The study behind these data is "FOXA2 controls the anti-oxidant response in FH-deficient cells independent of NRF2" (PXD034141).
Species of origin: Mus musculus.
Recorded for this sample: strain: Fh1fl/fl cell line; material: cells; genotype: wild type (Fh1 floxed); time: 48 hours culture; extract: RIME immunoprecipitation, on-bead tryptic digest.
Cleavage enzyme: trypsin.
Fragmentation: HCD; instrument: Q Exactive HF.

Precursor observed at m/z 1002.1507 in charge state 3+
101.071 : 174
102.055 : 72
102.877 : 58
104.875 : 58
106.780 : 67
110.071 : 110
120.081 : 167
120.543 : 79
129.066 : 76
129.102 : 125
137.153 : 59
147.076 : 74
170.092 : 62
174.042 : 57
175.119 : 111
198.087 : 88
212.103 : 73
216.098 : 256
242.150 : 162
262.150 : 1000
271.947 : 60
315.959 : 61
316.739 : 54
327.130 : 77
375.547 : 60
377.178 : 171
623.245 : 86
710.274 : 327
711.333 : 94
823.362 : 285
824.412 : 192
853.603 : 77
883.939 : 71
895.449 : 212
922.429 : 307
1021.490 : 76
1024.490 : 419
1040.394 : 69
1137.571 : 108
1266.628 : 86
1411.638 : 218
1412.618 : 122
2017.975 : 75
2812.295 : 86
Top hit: TLHETELAELQSQISDTSVVLSMDN(deam)SR - 99%
Modified residues: deamidation on N25
Chemical formula: C124H206N34O50S
Precursor error: -1.3 ppm
Backbone bonds with an ion: 14 of 26
Interpreted peaks: 101.071 [immonium Q], 102.055 [immonium E], 110.071 [immonium H], 175.119 [y1], 198.087 [internal-QS-18], 216.098 [internal-QS], 242.150 [internal-LQ], 262.150 [y2], 377.178 [y3], 623.245 [y5], 710.274 [y6], 711.333 [b6], 823.362 [y7], 824.412 [b7], 895.449 [b8], 922.429 [y8], 1021.490 [y9], 1024.490 [b9], 1137.571 [b10], 1411.638 [y13], 2812.295 [b26-18]